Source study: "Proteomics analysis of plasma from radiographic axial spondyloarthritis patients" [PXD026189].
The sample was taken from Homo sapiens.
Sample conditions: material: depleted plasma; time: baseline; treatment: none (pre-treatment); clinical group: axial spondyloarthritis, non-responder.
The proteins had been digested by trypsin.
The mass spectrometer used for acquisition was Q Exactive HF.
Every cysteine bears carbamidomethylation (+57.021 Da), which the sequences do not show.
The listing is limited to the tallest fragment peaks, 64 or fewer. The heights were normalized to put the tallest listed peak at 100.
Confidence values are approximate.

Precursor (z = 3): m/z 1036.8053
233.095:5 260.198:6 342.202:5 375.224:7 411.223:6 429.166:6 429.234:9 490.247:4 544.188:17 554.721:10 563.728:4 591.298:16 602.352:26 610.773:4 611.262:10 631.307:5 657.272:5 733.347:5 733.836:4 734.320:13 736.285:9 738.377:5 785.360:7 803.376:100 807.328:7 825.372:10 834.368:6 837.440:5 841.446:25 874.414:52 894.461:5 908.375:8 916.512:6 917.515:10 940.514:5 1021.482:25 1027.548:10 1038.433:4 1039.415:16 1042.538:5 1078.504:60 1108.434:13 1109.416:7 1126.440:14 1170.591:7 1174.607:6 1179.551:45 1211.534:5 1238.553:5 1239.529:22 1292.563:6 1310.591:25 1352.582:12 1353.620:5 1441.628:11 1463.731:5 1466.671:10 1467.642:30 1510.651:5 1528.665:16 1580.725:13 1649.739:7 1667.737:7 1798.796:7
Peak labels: 233.095 = internal TM, 260.198 = y(2), 342.202 = internal ILD, 375.224 = y(3), 429.234 = internal SILD, 490.247 = y(4), 544.188 = internal PDTDD, 554.721 = b(10)-H2O++, 563.728 = b(10)++, 591.298 = y(5), 611.262 = b(11)-H2O++, 657.272 = internal PDTDDL, 734.320 = b(13)++, 736.285 = b(6), 785.360 = y(7)-H2O, 803.376 = y(7), 807.328 = b(7), 825.372 = b(15)-H2O++, 874.414 = y(8), 908.375 = b(8), 1021.482 = y(9), 1039.415 = b(9), 1078.504 = y(10), 1108.434 = b(10)-H2O, 1109.416 = b(10)-NH3, 1126.440 = b(10), 1179.551 = y(11), 1211.534 = a(11), 1239.529 = b(11), 1310.591 = y(12), 1441.628 = y(13), 1467.642 = b(13), 1510.651 = y(14)-H2O, 1528.665 = y(14), 1580.725 = b(14), 1649.739 = b(15)-H2O, 1667.737 = b(15), 1798.796 = b(16)
Match: YRGDQ[Deamidated]DATMSILDISMMTGFAPDTDDLK
Confidence in the match: 0.90
PTMs: deamidation on Q5; Formula: C131H206N32O49S3; Mass error: +5.4 ppm; Bonds covered: 19 of 27; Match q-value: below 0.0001; Species: Homo sapiens; Neutral mass: 3107.394 Da; Order not fixed by the main ion series: Y1-D6, L12-D13, P22-D23, L27-K28